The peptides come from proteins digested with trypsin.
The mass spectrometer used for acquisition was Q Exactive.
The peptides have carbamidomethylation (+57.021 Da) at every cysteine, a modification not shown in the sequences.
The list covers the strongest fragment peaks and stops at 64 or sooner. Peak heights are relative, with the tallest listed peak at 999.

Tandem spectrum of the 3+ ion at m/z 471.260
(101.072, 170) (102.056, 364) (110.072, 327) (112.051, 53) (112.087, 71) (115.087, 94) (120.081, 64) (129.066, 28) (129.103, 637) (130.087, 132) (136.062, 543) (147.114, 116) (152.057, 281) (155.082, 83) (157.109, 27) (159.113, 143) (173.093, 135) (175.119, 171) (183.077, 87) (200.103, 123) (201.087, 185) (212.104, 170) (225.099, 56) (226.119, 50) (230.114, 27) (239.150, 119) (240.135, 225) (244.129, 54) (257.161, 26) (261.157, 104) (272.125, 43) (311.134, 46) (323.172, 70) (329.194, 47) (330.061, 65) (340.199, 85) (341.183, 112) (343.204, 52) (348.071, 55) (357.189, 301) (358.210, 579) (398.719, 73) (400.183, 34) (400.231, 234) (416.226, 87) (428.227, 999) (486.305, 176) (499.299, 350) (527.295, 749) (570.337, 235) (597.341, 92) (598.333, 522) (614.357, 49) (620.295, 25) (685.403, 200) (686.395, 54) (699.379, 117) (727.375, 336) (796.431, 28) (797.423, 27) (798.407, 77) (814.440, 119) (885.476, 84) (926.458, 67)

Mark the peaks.
y1 = 147.114, y2 = 261.157, y3 = 358.210, y4 = 486.305, y5 = 614.357, y6 = 685.403, y6++ = 343.204, y7 = 814.440, y8 = 885.476, b3 = 357.189, b4 = 428.227, b5 = 527.295, b6 = 598.333, b7 = 727.375, b8 = 798.407, y1-H2O = 129.103, y1-NH3 = 130.087, y2-NH3 = 244.129, y3-H2O = 340.199, y3-NH3 = 341.183, y5-NH3 = 597.341, y7-H2O = 796.431, y7-NH3 = 797.423, y7-H2O++ = 398.719, a3 = 329.194, a4 = 400.231, a5 = 499.299, a6 = 570.337, a7 = 699.379, int(AE-CO) = 173.093, int(AE-H2O) = 183.077, int(AQ) = 200.103, int(AE) = 201.087, int(PN) = 212.104, int(QK) = 257.161, int(AEA) = 272.125, int(AEAQ) = 400.183, immonium Q = 101.072, immonium E = 102.056, immonium R-NH3 = 112.087

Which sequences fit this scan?
1) RAEAVAEAQKPNK | 0.99

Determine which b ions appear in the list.
b3, b4, b5, b6, b7 and b8.

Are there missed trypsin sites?
Cleavage was missed after R1, for a total of 1.